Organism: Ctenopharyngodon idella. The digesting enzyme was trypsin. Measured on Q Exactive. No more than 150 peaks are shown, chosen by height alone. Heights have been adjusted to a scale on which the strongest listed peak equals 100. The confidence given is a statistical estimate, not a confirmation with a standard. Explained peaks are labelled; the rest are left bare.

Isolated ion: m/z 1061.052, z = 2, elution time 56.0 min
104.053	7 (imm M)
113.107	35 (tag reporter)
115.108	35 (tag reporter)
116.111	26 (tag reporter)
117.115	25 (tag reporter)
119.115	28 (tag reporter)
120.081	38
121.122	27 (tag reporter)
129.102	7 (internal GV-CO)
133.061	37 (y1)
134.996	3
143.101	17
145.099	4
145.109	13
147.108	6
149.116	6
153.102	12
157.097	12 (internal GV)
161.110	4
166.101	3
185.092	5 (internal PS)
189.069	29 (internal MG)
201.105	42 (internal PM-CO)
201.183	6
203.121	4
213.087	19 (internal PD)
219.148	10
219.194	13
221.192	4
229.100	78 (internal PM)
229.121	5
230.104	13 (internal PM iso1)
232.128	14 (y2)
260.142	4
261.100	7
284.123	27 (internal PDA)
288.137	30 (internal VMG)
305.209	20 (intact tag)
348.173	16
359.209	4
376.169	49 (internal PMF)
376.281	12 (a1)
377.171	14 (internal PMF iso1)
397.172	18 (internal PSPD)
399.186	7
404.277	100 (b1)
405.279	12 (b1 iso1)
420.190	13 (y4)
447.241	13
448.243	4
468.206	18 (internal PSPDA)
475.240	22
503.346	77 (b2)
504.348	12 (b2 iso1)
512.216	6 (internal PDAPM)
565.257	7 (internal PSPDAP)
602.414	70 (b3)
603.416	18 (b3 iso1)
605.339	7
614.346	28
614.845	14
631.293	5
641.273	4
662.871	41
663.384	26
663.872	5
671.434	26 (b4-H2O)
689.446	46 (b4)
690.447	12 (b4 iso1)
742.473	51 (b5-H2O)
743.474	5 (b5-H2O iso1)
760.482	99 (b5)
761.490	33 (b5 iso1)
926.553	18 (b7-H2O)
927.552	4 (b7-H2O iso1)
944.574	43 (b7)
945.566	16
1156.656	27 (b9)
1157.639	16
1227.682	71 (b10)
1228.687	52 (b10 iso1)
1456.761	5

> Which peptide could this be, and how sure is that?
[iTRAQ8plex]-VVVSAPSPDAPMFVMGVN
Chance of being right: 0.99

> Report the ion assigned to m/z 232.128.
The ion observed at m/z 232.128 is y2. It represents the last 2 residues (VN), charge 1+.